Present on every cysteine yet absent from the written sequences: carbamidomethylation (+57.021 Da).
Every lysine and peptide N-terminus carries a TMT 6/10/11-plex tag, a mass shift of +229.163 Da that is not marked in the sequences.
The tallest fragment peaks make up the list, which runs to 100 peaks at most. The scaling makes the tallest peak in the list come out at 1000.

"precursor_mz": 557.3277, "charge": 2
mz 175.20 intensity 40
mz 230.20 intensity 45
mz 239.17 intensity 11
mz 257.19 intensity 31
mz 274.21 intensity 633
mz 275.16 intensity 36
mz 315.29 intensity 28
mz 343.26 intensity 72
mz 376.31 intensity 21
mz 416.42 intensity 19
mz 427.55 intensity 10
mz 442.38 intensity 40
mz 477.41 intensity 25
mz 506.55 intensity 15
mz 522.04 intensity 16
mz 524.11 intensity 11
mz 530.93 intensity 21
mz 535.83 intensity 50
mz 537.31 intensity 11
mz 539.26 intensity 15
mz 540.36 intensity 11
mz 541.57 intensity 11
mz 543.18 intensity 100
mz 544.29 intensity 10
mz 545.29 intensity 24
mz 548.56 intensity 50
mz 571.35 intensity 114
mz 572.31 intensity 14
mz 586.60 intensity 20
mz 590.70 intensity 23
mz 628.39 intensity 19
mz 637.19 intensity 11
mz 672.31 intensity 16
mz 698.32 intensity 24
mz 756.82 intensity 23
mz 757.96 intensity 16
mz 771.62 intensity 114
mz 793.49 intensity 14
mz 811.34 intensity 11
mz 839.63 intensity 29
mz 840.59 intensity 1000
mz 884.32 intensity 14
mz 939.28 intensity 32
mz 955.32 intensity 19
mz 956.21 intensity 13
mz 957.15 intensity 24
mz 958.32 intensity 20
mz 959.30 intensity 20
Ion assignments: 175.20 [y1]; 274.21 [y2]; 543.18 [y5]; 771.62 [y7]; 343.26 [b1]; 442.38 [b2]; 571.35 [b3]; 840.59 [b6]; 257.19 [y2-NH3]; 315.29 [a1]; 548.56 [precursor-H2O++]; 544.29 [y5 isotope]; 572.31 [b3 isotope]
Candidates, best first: {"LVEGPDVR": "99%"}
PTMs: only the fixed ones
Error: +1.4 ppm
Share of listed intensity explained: 76%
Protein: Malonyl-CoA decarboxylase, mitochondrial (MLYCD, O95822)

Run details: Biological source: Homo sapiens. The study tests whether modulating Wnt signalling (WNT3A, WNT4, WNT5A, WNT5B, WNT5A plus WNT5B, or the tankyrase inhibitor G007-LK) helps hiPSC-derived stage 7 insulin-producing cells mature toward adult human islets. Cells from three hiPSC lines at stages S6, S7 day 7, S7 day 14 and Wnt-modulated S7 cells, together with pooled adult human islets, were compared by TMT 11-plex global proteomics. Each LC-MS run is one basic-pH fraction of a multiplexed pool, so each run holds all conditions. Conditions of this sample: run type: fraction series; material: hiPSC-derived pancreatic endocrine cells and adult pancreatic islets (mixed in TMT pool); extract: basic pH reversed-phase peptide fraction. The digestion used trypsin. Fragmentation: CID; instrument: Orbitrap Fusion. Expect fragment mass errors of up to 0.5 m/z.